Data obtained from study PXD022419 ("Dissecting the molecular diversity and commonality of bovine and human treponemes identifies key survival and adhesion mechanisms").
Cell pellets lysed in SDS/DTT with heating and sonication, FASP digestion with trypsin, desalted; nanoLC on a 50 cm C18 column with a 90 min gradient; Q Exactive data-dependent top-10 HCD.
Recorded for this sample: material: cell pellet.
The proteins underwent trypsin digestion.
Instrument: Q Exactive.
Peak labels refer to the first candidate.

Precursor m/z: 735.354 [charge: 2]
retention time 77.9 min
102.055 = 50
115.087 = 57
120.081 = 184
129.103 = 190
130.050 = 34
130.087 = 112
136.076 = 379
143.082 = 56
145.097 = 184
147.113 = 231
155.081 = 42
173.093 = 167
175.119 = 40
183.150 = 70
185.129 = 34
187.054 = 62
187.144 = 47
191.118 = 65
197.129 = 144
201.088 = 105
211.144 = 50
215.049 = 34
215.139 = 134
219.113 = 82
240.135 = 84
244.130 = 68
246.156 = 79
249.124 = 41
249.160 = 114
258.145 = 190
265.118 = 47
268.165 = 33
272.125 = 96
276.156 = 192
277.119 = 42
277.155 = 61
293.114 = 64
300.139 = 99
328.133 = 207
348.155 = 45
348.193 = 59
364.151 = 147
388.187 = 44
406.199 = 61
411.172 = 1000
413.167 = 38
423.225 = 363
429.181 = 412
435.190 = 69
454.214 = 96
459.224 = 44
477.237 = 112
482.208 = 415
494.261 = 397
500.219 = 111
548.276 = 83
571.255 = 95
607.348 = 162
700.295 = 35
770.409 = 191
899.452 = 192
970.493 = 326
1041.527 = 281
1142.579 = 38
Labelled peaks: 147.113 = y1 +K, 276.156 = y2 +E, 423.225 = y3 +F, 494.261 = y4 +A, 607.348 = y5 +L, 770.409 = y6 +Y, 899.452 = y7 +E, 970.493 = y8 +A, 1041.527 = y9 +A, 1142.579 = y10 +T, 215.049 = b2 +C(+39.99)A, 328.133 = b3 +L, 429.181 = b4 +T, 500.219 = b5 +A, 571.255 = b6 +A, 700.295 = b7 +E, 129.103 = y1-18, 130.087 = y1-17, 258.145 = y2-18, 406.199 = y3-17, 477.237 = y4-17, 411.172 = b4-18, 482.208 = b5-18, 187.054 = a2, 300.139 = a3, 115.087 = int(AA-28), 143.082 = int(AA), 145.097 = int(TA-28), 155.081 = int(TA-18), 173.093 = int(TA), 185.129 = int(AL), 187.144 = int(LT-28), 191.118 = int(AF-28), 197.129 = int(LT-18), 201.088 = int(AE), 215.139 = int(LT), 219.113 = int(AF), 244.130 = int(TAA), 249.124 = int(FE-28), 249.160 = int(YL-28), 265.118 = int(EY-28), 272.125 = int(AAE), 277.119 = int(FE), 277.155 = int(YL), 293.114 = int(EY), 348.155 = int(AFE), 348.193 = int(YLA), 364.151 = int(AEY), 435.190 = int(AAEY), 102.055 = imm(E), 120.081 = imm(F), 136.076 = imm(Y)
Candidate: C(+39.99)ALTAAEYLAFEK - 75%; else other - 25%
Precursor neutral mass: 1468.693 Da